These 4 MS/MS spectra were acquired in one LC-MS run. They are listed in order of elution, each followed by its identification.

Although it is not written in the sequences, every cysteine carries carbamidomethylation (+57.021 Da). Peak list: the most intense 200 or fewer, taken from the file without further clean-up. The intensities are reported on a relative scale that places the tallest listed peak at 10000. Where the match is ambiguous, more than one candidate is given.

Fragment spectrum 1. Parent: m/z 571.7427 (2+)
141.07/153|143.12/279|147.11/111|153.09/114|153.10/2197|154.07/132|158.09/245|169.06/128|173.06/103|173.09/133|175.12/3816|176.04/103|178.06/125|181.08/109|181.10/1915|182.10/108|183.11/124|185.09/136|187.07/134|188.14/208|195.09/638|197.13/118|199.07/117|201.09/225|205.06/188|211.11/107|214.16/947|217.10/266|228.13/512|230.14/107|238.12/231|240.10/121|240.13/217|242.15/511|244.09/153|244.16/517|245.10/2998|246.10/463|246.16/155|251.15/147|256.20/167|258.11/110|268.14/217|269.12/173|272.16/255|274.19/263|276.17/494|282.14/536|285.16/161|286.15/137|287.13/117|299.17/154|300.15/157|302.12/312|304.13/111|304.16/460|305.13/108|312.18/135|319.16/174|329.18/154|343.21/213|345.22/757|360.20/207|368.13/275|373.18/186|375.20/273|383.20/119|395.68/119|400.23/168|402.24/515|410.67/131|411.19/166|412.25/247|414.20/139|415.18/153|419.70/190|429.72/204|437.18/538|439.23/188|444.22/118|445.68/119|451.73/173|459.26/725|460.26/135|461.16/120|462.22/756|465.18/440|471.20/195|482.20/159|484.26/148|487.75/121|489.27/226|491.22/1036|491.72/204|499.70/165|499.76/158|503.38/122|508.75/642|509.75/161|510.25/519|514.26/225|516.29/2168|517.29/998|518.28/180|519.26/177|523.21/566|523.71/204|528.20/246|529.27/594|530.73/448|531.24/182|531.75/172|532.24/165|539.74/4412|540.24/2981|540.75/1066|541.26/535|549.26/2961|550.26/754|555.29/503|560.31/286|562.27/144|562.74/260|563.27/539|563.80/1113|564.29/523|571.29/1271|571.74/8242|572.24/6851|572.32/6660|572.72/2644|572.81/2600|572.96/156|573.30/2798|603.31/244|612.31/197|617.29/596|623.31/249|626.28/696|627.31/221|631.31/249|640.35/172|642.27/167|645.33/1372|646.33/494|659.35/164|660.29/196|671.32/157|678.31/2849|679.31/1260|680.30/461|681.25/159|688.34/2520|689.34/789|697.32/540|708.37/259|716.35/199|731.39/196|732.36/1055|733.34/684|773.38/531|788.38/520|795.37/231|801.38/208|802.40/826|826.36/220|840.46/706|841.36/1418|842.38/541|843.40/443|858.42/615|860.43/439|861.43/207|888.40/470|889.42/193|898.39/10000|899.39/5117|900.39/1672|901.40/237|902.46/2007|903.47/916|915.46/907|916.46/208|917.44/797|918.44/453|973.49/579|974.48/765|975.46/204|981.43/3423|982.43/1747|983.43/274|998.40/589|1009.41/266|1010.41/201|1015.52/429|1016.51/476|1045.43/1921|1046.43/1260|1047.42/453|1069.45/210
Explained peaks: y1-NH3+ (158.09); y1+ (175.12); b2-CH4SO+ (181.10); b2-CH4SO+ M+1 (182.10); a2+ (217.10); b3-CH4SO+ (238.12); b2+ (245.10); b2+ M+1 (246.10); y2-NH3+ (287.13); b3+ (302.12); y2+ (304.16); internal M(ox)GY (368.13); y3+ (375.20); y4-H2O+ (444.22); b4+ (465.18); y9-CH4SO++ (491.22); y9-CH4SO++ M+1 (491.72); y9++ (523.21); y9++ M+1 (523.71); precursor-CH4SO++ (539.74); precursor-CH4SO++ M+1 (540.24); precursor-CH4SO++ M+2 (540.75); precursor-CH4SO++ M+3 (541.26); y5+ (549.26); precursor-H2O++ (562.74); y6-H2O+ (660.29); y6+ (678.31); y6+ M+1 (679.31); b6+ (681.25); y7+ (841.36); y8+ (898.39); y8+ M+1 (899.39); y8+ M+2 (900.39); y8+ M+3 (901.40); y9-CH4SO+ (981.43); y9-CH4SO+ M+1 (982.43); y9-CH4SO+ M+2 (983.43); y9+ (1045.43); y9+ M+1 (1046.43)
Top hit: PM(ox)GYESSAER - 99%
Explained intensity: 39% | Source protein: Ubiquitin-conjugating enzyme E2 G2 (UBE2G2, P60604) | Residues: 100-109

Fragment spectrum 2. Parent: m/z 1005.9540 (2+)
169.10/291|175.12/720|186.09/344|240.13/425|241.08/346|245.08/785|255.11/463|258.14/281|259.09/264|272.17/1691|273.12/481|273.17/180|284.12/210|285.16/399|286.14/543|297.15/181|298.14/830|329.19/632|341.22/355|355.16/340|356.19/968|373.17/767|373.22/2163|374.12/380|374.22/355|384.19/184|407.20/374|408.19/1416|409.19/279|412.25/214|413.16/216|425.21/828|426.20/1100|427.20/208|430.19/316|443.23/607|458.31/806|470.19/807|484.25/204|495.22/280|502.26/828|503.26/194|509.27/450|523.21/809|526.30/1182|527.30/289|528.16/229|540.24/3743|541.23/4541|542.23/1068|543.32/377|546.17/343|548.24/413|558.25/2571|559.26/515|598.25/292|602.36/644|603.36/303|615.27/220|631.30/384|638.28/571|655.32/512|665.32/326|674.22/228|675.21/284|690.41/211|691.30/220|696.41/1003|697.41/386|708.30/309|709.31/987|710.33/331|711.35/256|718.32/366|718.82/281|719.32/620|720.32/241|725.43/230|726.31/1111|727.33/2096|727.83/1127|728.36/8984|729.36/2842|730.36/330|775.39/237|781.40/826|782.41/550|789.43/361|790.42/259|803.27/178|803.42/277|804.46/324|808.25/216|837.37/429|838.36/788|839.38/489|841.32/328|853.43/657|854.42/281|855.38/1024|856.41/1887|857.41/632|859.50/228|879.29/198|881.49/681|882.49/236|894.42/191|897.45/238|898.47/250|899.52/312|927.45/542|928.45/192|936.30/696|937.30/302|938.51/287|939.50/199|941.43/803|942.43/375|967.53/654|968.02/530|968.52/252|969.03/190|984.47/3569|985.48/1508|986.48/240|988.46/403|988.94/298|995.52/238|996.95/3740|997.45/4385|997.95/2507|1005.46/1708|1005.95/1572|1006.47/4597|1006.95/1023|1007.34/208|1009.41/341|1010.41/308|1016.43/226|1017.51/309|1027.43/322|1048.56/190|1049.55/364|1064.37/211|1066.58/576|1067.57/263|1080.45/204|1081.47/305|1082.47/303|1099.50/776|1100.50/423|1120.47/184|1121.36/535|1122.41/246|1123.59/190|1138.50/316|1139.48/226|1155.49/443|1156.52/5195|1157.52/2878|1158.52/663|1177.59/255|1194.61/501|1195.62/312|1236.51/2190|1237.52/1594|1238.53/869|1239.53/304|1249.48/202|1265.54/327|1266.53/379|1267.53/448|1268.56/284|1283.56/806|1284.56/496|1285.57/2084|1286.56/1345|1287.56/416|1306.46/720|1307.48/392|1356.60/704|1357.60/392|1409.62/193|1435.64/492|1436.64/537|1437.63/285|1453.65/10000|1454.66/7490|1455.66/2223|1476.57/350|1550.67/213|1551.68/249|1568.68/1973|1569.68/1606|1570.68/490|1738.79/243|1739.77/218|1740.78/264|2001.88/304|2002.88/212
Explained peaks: internal PA (169.10); y1+ (175.12); b2+ (186.09); internal SK(ac)-H2O (240.13); internal EE-H2O (241.08); b3-H2O+ (255.11); internal SK(ac) (258.14); internal EE (259.09); y2+ (272.17); b3+ (273.12); y2+ M+1 (273.17); internal DPA (284.12); internal K(ac)D (286.14); internal AQP (297.15); internal PAE (298.14); internal QPE (355.16); y3-NH3+ (356.19); internal SK(ac)D (373.17); y3+ (373.22); y3+ M+1 (374.22); b4-H2O+ (425.21); b4-NH3+ (426.20); internal GSK(ac)D (430.19); b4+ (443.23); internal PAEGD (470.19); y4+ (502.26); y4+ M+1 (503.26); b5-H2O+ (540.24); b5-NH3+ (541.23); b5-NH3+ M+1 (542.23); b5+ (558.25); b5+ M+1 (559.26); y5+ (631.30); b6-NH3+ (638.28); b7-NH3+ (709.31); y14-H2O++ (718.32); y14-H2O++ M+1 (718.82); y14++ (727.33); y14++ M+1 (727.83); y6+ (728.36); y6+ M+1 (729.36); y6+ M+2 (730.36); b8-H2O+ (837.37); b8-NH3+ (838.36); y7-NH3+ (839.38); b8+ (855.38); y7+ (856.41); y7+ M+1 (857.41); y8+ (927.45); y8+ M+1 (928.45); y9+ (984.47); y9+ M+1 (985.48); y9+ M+2 (986.48); precursor-H2O++ (996.95); precursor-H2O++ M+1 (997.45); precursor-H2O++ M+2 (997.95); precursor++ (1005.95); b10+ (1027.43); y10+ (1099.50); y10+ M+1 (1100.50); b12+ (1155.49); y11+ (1156.52); y11+ M+1 (1157.52); y11+ M+2 (1158.52); b13-H2O+ (1265.54); b13-H2O+ M+1 (1266.53); b13-H2O+ M+2 (1267.53); b13+ (1283.56); b13+ M+1 (1284.56); y12+ (1285.57); y12+ M+1 (1286.56); y12+ M+2 (1287.56); y13+ (1356.60); y13+ M+1 (1357.60); y14-H2O+ (1435.64); y14-H2O+ M+1 (1436.64); y14+ (1453.65); y14+ M+1 (1454.66); y14+ M+2 (1455.66); y15-H2O+ (1550.67); y15-H2O+ M+1 (1551.68); y15+ (1568.68); y15+ M+1 (1569.68); y15+ M+2 (1570.68); y16+ (1738.79)
Top hit: QGSK(ac)DPAEGDGAQPEETPR - 95%; else (ac)-QGSKDPAEGDGAQPEETPR - 5%
The doubt is over which residue is modified.
Explained intensity: 68% | Source protein: Neutral alpha-glucosidase AB (GANAB, Q14697) | Residues: 188-206

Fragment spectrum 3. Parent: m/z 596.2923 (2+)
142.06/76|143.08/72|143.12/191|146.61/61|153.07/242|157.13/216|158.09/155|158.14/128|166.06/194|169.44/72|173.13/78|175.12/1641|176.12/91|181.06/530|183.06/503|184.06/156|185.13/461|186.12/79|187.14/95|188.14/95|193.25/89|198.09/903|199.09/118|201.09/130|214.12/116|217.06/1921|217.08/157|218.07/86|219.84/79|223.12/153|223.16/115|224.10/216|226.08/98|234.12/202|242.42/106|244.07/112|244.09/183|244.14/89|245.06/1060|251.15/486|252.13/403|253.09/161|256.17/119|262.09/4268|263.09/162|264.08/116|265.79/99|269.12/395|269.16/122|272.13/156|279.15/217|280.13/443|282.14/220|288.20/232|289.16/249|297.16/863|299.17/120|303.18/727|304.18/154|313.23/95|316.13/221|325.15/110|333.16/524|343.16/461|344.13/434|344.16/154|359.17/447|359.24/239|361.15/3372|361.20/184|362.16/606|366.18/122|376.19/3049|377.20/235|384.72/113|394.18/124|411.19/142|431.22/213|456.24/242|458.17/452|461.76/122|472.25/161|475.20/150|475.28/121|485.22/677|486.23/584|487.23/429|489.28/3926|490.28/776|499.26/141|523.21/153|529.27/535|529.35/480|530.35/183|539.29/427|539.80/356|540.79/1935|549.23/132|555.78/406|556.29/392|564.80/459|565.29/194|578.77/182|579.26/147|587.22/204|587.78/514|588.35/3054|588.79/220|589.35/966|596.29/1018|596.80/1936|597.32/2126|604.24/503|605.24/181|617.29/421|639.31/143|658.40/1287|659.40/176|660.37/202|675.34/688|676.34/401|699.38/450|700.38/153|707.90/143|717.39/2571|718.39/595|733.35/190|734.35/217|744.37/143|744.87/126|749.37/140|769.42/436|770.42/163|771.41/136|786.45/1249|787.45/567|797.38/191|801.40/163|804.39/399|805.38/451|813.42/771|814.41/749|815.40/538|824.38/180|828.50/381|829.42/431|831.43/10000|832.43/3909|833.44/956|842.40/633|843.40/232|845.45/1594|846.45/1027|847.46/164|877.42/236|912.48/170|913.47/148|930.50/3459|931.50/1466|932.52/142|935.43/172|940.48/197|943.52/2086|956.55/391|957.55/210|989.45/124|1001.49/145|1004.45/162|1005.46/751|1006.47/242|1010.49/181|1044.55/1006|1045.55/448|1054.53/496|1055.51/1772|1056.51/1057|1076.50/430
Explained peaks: y1-NH3+ (158.09); y1+ (175.12); y1+ M+1 (176.12); internal NV-CO (186.12); b2-CH4SO+ (198.09); b2-CH4SO+ M+1 (199.09); internal NV (214.12); internal NE-H2O (226.08); b2-H2O+ (244.07); internal NE (244.09); b2-NH3+ (245.06); b2+ (262.09); b2+ M+1 (263.09); y2-NH3+ (272.13); y2+ (289.16); b3-CH4SO+ (297.16); internal VNE-H2O (325.15); a3+ (333.16); internal VNE (343.16); b3-NH3+ (344.13); internal VNE M+1 (344.16); y3-NH3+ (359.17); b3+ (361.15); b3+ M+1 (362.16); y3+ (376.19); y3+ M+1 (377.20); internal NEVI (456.24); b4-NH3+ (458.17); y4-NH3+ (472.25); b4+ (475.20); y4+ (489.28); y4+ M+1 (490.28); b5-NH3+ (587.22); precursor-NH3++ (587.78); y5+ (588.35); precursor++ (596.29); b5+ (604.24); b5+ M+1 (605.24); b6-CH4SO+ (639.31); y6-H2O+ (699.38); y6-H2O+ M+1 (700.38); y6+ (717.39); y6+ M+1 (718.39); y7-H2O+ (813.42); y7-NH3+ (814.41); y7-NH3+ M+1 (815.40); y7+ (831.43); y7+ M+1 (832.43); y7+ M+2 (833.44); y8-H2O+ (912.48); y8-NH3+ (913.47); y8+ (930.50); y8+ M+1 (931.50); y9+ (1044.55); y9+ M+1 (1045.55)
Top hit: M(ox)NVNEVISNR - 99%
Explained intensity: 56% | Source protein: Fumarate hydratase, mitochondrial (FH, P07954) | Residues: 151-160

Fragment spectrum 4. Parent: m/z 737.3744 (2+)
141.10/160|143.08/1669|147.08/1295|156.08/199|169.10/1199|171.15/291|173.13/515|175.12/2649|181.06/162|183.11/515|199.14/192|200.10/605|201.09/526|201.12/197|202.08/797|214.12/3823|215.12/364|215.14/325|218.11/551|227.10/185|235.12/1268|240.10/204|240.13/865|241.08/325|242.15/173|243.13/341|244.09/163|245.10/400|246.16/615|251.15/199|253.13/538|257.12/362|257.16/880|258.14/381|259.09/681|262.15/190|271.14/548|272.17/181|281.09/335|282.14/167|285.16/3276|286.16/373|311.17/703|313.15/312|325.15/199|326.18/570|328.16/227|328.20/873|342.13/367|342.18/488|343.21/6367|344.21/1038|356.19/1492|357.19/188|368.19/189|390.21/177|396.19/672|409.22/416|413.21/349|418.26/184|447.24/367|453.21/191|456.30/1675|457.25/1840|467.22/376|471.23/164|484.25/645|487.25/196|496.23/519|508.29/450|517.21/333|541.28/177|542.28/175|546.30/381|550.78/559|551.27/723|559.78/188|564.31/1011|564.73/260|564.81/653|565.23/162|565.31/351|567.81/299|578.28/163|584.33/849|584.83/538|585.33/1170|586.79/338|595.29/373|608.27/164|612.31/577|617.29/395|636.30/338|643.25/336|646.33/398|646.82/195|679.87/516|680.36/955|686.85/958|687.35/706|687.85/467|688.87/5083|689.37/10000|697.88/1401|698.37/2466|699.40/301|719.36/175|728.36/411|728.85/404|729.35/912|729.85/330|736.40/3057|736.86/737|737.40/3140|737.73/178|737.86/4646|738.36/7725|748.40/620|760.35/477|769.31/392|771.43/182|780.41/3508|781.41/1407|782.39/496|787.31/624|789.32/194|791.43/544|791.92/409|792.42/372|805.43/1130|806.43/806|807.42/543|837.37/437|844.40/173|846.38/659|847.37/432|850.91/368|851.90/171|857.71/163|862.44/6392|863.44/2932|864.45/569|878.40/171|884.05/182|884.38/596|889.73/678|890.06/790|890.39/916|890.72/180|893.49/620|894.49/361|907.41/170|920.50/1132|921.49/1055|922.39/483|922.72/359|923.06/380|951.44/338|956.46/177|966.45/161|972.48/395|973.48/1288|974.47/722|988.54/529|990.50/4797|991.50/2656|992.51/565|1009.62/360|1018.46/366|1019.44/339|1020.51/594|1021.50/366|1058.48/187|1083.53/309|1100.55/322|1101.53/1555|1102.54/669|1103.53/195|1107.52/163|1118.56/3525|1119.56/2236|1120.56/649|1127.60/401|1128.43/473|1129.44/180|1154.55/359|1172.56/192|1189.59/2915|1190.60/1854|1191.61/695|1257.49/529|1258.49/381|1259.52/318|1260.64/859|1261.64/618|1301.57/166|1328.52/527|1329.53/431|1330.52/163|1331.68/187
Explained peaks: internal PA-CO (141.10); b2+ (143.08); internal PA (169.10); y1+ (175.12); internal AQ (200.10); b3+ (214.12); b3+ M+1 (215.12); internal EI-CO (215.14); internal EI (243.13); y2+ (246.16); internal QQ (257.12); a4+ (257.16); internal AAQ (271.14); b4+ (285.16); b4+ M+1 (286.16); y3-NH3+ (326.18); internal AQQ (328.16); a5+ (328.20); internal AAAQ (342.18); y3+ (343.21); y3+ M+1 (344.21); b5+ (356.19); b5+ M+1 (357.19); y4+ (456.30); b6-NH3+ (467.22); b6+ (484.25); y9-NH3++ (487.25); y10-H2O++ (550.78); y10-NH3++ (551.27); y10++ (559.78); y5+ (585.33); y11-NH3++ (586.79); b7-NH3+ (595.29); b7+ (612.31); y6+ (748.40); y7+ (805.43); y7+ M+1 (806.43); y8+ (862.44); y8+ M+1 (863.44); y8+ M+2 (864.45); y9-H2O+ (972.48); y9-NH3+ (973.48); y9-NH3+ M+1 (974.47); y9+ (990.50); y9+ M+1 (991.50); y9+ M+2 (992.51); b11+ (1018.46); y10-H2O+ (1100.55); y10-NH3+ (1101.53); y10-NH3+ M+1 (1102.54); y10+ (1118.56); y10+ M+1 (1119.56); y10+ M+2 (1120.56); y11-NH3+ (1172.56); y11+ (1189.59); y11+ M+1 (1190.60); y11+ M+2 (1191.61); y12+ (1260.64); y12+ M+1 (1261.64); y13+ (1331.68)
Top hit: AAAAAQQGGYEIPAR - 99%
Explained intensity: 43% | Source protein: Kinesin light chain 1 (KLC1, Q07866) | Residues: 198-212

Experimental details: The sample comes from Homo sapiens. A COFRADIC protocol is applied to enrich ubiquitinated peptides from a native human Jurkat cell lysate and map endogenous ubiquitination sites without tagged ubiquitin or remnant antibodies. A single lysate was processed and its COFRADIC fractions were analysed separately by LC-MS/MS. The sample: run type: fraction series; strain: Jurkat; material: cell lysate; extract: ubiquitinated peptides (COFRADIC enrichment); method: Q Exactive. Fragmentation = HCD.